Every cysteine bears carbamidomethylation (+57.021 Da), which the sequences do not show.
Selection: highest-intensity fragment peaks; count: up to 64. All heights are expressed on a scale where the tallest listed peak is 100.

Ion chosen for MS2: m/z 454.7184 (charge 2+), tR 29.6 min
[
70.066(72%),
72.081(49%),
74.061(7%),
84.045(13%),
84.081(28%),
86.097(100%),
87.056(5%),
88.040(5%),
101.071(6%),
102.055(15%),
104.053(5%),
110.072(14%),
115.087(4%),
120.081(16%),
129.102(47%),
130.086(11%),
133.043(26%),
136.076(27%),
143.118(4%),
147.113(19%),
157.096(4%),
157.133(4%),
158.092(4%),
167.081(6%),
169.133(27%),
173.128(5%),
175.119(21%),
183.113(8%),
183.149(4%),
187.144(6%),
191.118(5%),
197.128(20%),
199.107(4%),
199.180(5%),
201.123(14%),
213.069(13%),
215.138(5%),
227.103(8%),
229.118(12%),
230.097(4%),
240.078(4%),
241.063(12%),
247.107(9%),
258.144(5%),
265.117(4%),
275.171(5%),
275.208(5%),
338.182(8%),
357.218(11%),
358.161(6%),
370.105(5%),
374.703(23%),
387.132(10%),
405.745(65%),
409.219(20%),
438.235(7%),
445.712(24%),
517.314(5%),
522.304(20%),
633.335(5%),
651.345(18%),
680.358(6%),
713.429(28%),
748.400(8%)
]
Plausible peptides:
1. CPELAYR (confidence 99%)
Molecular formula: C39H61N11O12S
Monoisotopic mass: 907.4222 Da
Precursor error: +0.1 ppm
Matched intensity: 45%
Order not fixed by the main ion series: none
Ion assignments: 70.066 -> immonium P | 84.045 -> immonium E-18 | 86.097 -> immonium L/I | 102.055 -> immonium E | 133.043 -> a1 | 136.076 -> immonium Y | 158.092 -> y1-17 | 175.119 -> y1 | 199.107 -> internal PE-28 | 227.103 -> internal PE | 230.097 -> a2 | 240.078 -> b2-18 | 338.182 -> y2 | 374.703 -> y6^2+ | 387.132 -> b3 | 409.219 -> y3 | 445.712 -> prec-18^2+ | 522.304 -> y4 | 633.335 -> y5-18 | 651.345 -> y5 | 748.400 -> y6

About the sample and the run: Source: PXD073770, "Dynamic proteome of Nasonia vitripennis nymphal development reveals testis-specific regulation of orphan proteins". Sample from Nasonia vitripennis. Proteins were digested with trypsin. MS used: Q Exactive HF.